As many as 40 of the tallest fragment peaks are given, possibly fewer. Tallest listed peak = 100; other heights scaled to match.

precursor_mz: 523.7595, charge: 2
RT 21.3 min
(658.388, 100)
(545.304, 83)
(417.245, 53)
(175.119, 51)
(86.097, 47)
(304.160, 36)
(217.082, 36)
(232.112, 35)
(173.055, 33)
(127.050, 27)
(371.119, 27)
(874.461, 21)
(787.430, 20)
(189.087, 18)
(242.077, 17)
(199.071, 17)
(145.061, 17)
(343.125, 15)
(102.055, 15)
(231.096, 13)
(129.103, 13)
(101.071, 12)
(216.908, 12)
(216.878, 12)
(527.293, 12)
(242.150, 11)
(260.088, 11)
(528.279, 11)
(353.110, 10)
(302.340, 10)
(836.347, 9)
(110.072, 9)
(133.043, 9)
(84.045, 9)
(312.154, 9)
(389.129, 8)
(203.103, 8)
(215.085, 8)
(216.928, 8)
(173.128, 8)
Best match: GDSELQIER
Chance of being right: 0.99
Calculated mass: 1045.5040 Da | Matched intensity: 75% | Bond coverage: 7 of 8 | Protein: Tubulin beta chain (QR46_4886, A0A132NM57) | Position in protein: 38-46 | Protein's organism: Giardia duodenalis | Order not fixed by the main ion series: G1-D2
Matched peaks: immonium E-H2O (84.045); immonium L/I (86.097); immonium Q (101.071); immonium E (102.055); a2 (145.061); b2 (173.055); y1 (175.119); int. SE-CO (189.087); int. SE-H2O (199.071); int. SE (217.082); b3-H2O (242.077); int. LQ (242.150); b3 (260.088); y2 (304.160); b4-H2O (371.119); b4 (389.129); y3 (417.245); y4-H2O (527.293); y4-NH3 (528.279); y4 (545.304); y5 (658.388); y6 (787.430); y7 (874.461)

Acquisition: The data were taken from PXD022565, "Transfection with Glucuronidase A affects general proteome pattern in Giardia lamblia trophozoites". Biological source: Giardia duodenalis assemblage B. Sample conditions: strain: WBC6; material: trophozoites; genotype: wild type (untransfected); medium: modified TYI-S-33. Digestion enzyme: trypsin. The fragmentation method was HCD, and the measurements were made on Q Exactive HF.